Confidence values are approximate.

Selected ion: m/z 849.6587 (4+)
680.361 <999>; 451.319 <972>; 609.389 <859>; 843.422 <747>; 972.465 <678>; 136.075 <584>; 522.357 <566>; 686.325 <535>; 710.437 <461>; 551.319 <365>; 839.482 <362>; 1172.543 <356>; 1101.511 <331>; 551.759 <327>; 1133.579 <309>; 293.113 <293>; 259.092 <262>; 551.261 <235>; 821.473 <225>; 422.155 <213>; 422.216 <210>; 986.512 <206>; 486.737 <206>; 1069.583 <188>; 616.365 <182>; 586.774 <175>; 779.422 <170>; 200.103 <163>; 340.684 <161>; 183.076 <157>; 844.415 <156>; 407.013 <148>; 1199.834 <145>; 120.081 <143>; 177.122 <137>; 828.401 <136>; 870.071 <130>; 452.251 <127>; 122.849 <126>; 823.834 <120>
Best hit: (+304.21)-M(+15.99)VEYEEAQAYADDNSLLFM(+15.99)ETSAK(+304.21)
Certainty: near certain, 99%
Elemental formula: C135[13C]14H229N29[15N]4O52S2
Theoretical neutral mass: 3394.6082 Da
Cleavages seen: 14 of 23
Fragment assignments: 451.319 (y1 +K(+304.21)); 522.357 (y2 +A); 609.389 (y3 +S); 710.437 (y4 +T); 839.482 (y5 +E); 986.512 (y6 +M(+15.99)); 1133.579 (y7 +F); 452.251 (b1 +(+304.21)-M(+15.99)); 551.319 (b2 +V); 680.361 (b3 +E); 843.422 (b4 +Y); 972.465 (b5 +E); 1101.511 (b6 +E); 1172.543 (b7 +A); 821.473 (y5-H2O); 1069.583 (y7-CH4SO); 616.365 (b3-CH4SO); 779.422 (b4-CH4SO); 200.103 (int AQ); 259.092 (int EE); 293.113 (int EY); 422.155 (int EYE); 120.081 (imm F); 136.075 (imm Y)

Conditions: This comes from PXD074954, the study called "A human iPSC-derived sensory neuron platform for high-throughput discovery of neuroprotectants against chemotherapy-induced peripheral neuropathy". Species: Homo sapiens. Recorded for this sample: run type: fraction series; extract: Fe-NTA phosphopeptide enrichment; fraction: 1. The protein sample was treated with trypsin for digestion. The spectra come from Orbitrap Ascend, and fragmentation was by HCD.